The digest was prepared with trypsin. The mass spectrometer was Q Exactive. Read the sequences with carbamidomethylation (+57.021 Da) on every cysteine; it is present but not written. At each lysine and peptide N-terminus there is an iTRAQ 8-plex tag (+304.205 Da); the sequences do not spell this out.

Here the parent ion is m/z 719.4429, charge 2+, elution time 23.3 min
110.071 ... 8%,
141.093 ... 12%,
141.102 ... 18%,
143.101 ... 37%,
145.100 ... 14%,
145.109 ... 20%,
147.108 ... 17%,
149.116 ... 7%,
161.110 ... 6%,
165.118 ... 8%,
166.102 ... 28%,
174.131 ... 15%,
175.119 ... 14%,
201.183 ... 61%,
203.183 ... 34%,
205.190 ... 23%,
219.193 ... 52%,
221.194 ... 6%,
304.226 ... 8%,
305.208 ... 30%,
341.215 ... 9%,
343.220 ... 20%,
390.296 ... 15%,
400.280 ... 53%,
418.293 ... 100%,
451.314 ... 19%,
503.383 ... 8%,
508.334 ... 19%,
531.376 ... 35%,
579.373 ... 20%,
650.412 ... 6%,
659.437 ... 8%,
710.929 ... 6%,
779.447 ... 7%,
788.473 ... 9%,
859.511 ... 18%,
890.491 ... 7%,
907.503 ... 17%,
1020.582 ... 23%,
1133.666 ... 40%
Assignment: LLQEAQK
Estimated probability: 50%
Other possibilities: LIQEAQK (confidence 50%)
I/L variants: identical fragment masses.
Observed mass: 1436.871 Da
Assignments, assuming the first: 305.208: cleaved tag | 390.296: a1 | 418.293: b1 | 451.314: y1 | 503.383: a2 | 531.376: b2 | 579.373: y2 | 650.412: y3 | 659.437: b3 | 710.929: prec-17^2 | 779.447: y4 | 788.473: b4 | 859.511: b5 | 890.491: y5-17 | 907.503: y5 | 1020.582: y6